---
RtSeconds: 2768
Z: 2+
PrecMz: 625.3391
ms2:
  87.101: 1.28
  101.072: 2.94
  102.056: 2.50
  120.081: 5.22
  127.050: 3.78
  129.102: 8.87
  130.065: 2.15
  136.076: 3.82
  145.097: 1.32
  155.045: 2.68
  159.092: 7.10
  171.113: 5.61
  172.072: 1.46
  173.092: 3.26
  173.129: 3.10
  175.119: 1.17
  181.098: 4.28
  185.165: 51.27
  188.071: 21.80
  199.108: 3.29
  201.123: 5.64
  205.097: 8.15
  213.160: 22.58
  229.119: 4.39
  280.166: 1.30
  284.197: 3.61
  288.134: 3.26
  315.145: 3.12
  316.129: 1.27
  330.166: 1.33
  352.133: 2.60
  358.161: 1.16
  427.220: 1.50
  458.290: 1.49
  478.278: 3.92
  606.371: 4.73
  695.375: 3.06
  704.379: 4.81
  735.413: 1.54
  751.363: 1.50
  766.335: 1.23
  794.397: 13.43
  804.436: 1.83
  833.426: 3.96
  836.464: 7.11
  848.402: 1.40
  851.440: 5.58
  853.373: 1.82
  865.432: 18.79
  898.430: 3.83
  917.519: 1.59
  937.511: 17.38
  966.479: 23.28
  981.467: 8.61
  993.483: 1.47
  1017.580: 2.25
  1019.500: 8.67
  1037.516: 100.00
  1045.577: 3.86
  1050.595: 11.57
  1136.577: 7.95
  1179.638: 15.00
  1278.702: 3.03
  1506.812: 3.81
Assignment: IVATAGRFTQW - very high, 99%
Modifications: none | Calculated mass: 1248.6615 Da | Precursor mass error: +1.7 ppm | Share of listed intensity explained: 61% | From protein: Cytochrome b-245 light chain (CYBA, P13498) | Protein's organism: Homo sapiens | Stretches of unproven order: G6-T9
Labelled peaks:
ion	m/z
y9	1037.52
a2	185.17
y8	966.48
b2	213.16
y7	865.43
y6	794.40
y9-H2O	1019.50
y1	205.10
y10	1136.58
immonium W	159.09
internal VA	171.11
immonium F	120.08
b10	1045.58
b3	284.20
internal AT	173.09
y2-H2O	315.15
immonium Q	101.07
a10	1017.58
b9	917.52
y7-NH3	848.40
internal AT-CO	145.10
y2-NH3	316.13

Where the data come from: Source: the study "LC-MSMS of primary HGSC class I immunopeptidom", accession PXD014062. Sample from Homo sapiens. Sample details: material: ovarian tumor tissue; clinical group: high-grade serous ovarian carcinoma; extract: MHC class I immunoprecipitated peptides (W6/32). The peptides went into the measurement without being digested by a protease. Instrument used: Q Exactive HF.